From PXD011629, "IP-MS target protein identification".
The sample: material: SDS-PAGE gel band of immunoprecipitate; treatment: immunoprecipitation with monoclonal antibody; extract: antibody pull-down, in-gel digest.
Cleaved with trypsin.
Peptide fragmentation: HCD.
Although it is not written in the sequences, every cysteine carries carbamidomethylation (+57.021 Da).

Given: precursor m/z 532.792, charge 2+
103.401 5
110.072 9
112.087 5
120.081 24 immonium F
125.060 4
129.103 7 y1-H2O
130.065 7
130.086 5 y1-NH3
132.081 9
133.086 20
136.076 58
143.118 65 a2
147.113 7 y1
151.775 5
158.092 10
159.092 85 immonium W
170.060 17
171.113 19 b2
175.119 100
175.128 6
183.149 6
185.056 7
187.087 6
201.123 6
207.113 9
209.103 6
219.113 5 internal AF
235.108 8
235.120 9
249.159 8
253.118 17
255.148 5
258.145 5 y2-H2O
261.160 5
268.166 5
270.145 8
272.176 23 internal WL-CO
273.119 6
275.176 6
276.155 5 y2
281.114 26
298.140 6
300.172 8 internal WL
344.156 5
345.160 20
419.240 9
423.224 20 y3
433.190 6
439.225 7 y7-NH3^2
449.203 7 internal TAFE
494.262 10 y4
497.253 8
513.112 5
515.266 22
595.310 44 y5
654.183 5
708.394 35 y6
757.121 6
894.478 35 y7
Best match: AVWLTAFEK - secure
Cleavages seen: 7 of 8
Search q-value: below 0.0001
Protein match: Zinc finger C3H1 domain-containing protein (ZFC3H1, O60293)
Protein positions: 1657-1665
Stretches of unproven order: A1-V2